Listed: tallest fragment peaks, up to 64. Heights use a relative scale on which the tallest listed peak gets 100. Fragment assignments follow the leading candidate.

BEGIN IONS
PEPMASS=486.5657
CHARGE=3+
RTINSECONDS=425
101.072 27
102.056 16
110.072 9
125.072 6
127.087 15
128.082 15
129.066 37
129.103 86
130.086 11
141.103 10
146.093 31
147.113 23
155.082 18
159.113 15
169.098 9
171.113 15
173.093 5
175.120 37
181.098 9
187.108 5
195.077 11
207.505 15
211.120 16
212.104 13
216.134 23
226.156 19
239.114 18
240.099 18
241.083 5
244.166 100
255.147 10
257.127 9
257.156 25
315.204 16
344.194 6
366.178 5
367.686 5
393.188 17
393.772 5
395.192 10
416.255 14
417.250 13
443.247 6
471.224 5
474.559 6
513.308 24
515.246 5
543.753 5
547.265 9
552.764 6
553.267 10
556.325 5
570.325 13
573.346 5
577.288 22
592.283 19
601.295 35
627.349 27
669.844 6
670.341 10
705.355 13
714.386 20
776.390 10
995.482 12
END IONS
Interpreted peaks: 101.072 = a1, 102.056 = E immonium, 110.072 = H immonium, 175.120 = y1, 239.114 = b2-H2O, 240.099 = b2-NH3, 257.127 = b2, 393.188 = b4-H2O, 443.247 = y3-NH3, 515.246 = y8-H2O^2, 543.753 = y9-H2O^2, 552.764 = y9^2, 556.325 = y4-NH3, 573.346 = y4, 577.288 = b6-H2O, 592.283 = y10-H2O^2, 601.295 = y10^2
Candidates:
#1 QQPGPSEHIERR with an aluminium ion in place of three protons (+23.958 Da) (unlocalised) - 0.40
Precursor neutral mass: 1456.675 Da

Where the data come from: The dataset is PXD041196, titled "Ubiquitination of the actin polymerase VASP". The material is from Homo sapiens. Conditions of this sample: strain: HEK293; material: immunoprecipitated Myc-VASP gel band; genotype: overexpression of Myc-tagged human VASP; treatment: MG-132; dose: 10 µM; time: 1 h; extract: Myc immunoprecipitation. Enzyme: trypsin. Acquisition details: instrument Q Exactive HF, fragmentation HCD.